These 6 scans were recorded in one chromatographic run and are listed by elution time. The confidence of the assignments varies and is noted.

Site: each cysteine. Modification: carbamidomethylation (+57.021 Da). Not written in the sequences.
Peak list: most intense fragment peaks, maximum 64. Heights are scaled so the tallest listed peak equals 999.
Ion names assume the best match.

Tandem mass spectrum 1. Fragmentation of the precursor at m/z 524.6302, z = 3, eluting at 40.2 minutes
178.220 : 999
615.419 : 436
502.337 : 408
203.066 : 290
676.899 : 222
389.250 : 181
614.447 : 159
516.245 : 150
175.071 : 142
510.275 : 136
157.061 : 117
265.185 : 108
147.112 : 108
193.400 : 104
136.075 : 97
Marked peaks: 147.11: y1 +K; 389.25: y2 +K(gg); 502.34: y3 +L; 615.42: y4 +L; 203.07: b2 +SD; 676.90: y10-NH3++; 175.07: a2
Top hit: SDQKQEQLLLK(gg)K, 85% or other, 15%
PTMs: a diglycine remnant of ubiquitin on K11
Elemental formula: C67H118N20O23
Intensity explained: 49%
Precursor neutral mass: 1570.869 Da
Order not shown by the fragments: S1-D2, Q3-L8

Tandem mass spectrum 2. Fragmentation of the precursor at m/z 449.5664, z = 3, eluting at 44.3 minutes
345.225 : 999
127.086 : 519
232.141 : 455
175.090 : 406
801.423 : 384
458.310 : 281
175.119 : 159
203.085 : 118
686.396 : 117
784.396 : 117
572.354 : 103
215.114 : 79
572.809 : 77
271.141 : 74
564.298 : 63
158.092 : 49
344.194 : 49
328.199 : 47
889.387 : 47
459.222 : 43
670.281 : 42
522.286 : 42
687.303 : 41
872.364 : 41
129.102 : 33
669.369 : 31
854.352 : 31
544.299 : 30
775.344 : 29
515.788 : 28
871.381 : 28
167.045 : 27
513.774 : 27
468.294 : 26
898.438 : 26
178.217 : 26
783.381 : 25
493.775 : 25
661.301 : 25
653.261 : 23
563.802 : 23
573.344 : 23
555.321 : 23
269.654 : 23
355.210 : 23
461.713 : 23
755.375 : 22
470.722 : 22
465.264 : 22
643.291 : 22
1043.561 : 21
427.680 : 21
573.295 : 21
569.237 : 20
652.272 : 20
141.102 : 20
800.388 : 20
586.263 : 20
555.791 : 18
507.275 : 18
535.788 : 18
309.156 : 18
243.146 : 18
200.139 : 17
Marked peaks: 175.12: y1 +R; 232.14: y2 +G; 345.23: y3 +L; 458.31: y4 +L; 572.35: y5 +N; 686.40: y6 +N; 801.42: y7 +D; 1043.56: y8 +K(gg); 522.29: y8++; 572.81: y9++ +T; 203.09: b2 +AM; 661.30: b5 +TK(gg)D; 775.34: b6 +N; 889.39: b7 +N; 158.09: y1-NH3; 215.11: y2-NH3; 328.20: y3-NH3; 555.32: y5-NH3; 669.37: y6-NH3; 784.40: y7-NH3; 513.77: y8-NH3++; 563.80: y9-H2O++; 564.30: y9-NH3++; 643.29: b5-H2O; 871.38: b7-H2O; 872.36: b7-NH3; 175.09: a2; 344.19: internal-TK(gg); 459.22: internal-TK(gg)D; 586.26: internal-K(gg)DNN
Top hit: AMTK(gg)DNNLLGR, 99%
PTMs: a diglycine remnant of ubiquitin on K4
Elemental formula: C54H95N19O19S
Intensity explained: 74%
Precursor neutral mass: 1345.677 Da
Order not shown by the fragments: A1-M2

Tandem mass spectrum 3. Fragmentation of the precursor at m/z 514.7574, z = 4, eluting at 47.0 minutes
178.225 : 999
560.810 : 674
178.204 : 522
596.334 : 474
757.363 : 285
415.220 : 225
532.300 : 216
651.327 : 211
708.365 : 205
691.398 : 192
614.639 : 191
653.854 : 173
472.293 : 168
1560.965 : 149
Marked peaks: 708.37: y5; 532.30: y7++ +LK(gg); 560.81: y8++ +G; 596.33: y9++ +A
Top hit: SQNKEDYAGLK(gg)EEFRK, 90%
PTMs: a diglycine remnant of ubiquitin on K11
Elemental formula: C88H138N26O31
Intensity explained: 34%
Precursor neutral mass: 2055.000 Da
Order not shown by the fragments: S1-Y7, L10-K11, E12-K16

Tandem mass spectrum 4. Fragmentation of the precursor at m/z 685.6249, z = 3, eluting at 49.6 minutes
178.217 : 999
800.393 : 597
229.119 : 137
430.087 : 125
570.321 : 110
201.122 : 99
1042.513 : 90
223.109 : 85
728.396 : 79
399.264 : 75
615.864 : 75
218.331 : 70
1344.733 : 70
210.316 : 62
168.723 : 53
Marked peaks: 728.40: y5; 223.11: a2
Top hit: SYEDDDDMDLQPNK(gg)QK, 50% or SYEDDDDMDLQPNKQK(gg), 10% or other, 40%
Precursor neutral mass: 2053.853 Da

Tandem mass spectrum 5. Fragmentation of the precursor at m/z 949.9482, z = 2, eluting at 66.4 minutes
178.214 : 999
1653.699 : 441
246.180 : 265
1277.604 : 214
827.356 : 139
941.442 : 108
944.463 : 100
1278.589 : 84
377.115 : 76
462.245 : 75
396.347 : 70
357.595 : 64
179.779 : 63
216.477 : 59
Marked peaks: 246.18: y2 +VK; 944.46: b7; 1277.60: b9 +FW; 1653.70: b12 +CTD; 827.36: b12++
Top hit: GMK(gg)DRLEFWCTDVK, 60% or other, 40%
Precursor neutral mass: 1897.882 Da

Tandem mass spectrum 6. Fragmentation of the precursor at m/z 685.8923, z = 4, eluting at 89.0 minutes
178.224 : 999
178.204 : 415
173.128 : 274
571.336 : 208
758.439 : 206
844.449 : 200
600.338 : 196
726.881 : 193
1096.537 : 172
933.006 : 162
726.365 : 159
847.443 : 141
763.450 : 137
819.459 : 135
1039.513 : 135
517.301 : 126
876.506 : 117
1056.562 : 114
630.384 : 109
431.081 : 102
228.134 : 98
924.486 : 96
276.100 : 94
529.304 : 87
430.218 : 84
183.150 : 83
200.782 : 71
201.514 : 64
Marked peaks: 517.30: y5; 630.38: y6 +I; 758.44: y7 +Q; 819.46: y15++; 933.01: y17++ +NL; 876.51: y25+++; 763.45: b8
Top hit: LIAHAGSLLNLAK(gg)HAASTVQILGAEK, 90%
PTMs: a diglycine remnant of ubiquitin on K13
Elemental formula: C121H206N36O36
Intensity explained: 20%
Precursor neutral mass: 2739.540 Da
Order not shown by the fragments: I2-L8, N10-L11, A12-V19, L22-K26

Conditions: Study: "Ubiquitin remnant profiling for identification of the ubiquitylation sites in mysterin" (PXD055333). The material is from Homo sapiens. Sample details: strain: HEK293T; material: cells; genotype: mysterin wild type overexpression; extract: K-ε-GG ubiquitin remnant peptide enrichment. Digestion protease: trypsin. Data were collected with HCD fragmentation on Orbitrap Fusion Lumos.